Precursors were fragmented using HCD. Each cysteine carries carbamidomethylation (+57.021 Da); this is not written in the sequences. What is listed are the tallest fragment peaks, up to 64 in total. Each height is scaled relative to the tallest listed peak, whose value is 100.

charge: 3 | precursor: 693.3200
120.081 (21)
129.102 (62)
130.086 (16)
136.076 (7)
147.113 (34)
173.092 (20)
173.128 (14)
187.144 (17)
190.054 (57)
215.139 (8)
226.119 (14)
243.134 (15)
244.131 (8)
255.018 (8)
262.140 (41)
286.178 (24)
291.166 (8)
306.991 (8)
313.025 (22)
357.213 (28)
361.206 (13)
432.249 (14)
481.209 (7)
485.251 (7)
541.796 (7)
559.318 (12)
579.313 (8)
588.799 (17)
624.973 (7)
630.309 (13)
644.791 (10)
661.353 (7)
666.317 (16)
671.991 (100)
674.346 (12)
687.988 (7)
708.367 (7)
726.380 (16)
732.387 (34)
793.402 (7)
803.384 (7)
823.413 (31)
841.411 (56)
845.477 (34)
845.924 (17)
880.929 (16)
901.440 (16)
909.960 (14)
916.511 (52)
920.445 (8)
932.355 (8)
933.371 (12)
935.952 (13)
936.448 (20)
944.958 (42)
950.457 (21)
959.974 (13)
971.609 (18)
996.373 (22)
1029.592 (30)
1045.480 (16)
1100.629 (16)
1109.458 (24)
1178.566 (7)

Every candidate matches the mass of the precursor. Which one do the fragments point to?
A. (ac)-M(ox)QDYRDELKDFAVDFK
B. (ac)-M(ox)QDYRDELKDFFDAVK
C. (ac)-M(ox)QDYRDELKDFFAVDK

Final answer: C, (ac)-M(ox)QDYRDELKDFFAVDK.

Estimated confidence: very high, 99%
Fragment matches:
120.081,imm. F
129.102,y1-H2O
130.086,y1-NH3
136.076,imm. Y
147.113,y1
190.054,b1
244.131,y2-H2O
262.140,y2
357.213,int(LKD)
361.206,y3
432.249,y4
481.209,int(DFFA)
485.251,y8++
541.796,y9++
579.313,y5
630.309,y15+++
671.991,precursor-CH4SO+++
708.367,y6-H2O
726.380,y6
823.413,y13++
841.411,y7
880.929,y14++
935.952,y15-H2O++
936.448,y15-NH3++
944.958,y15++
996.373,b7
1109.458,b8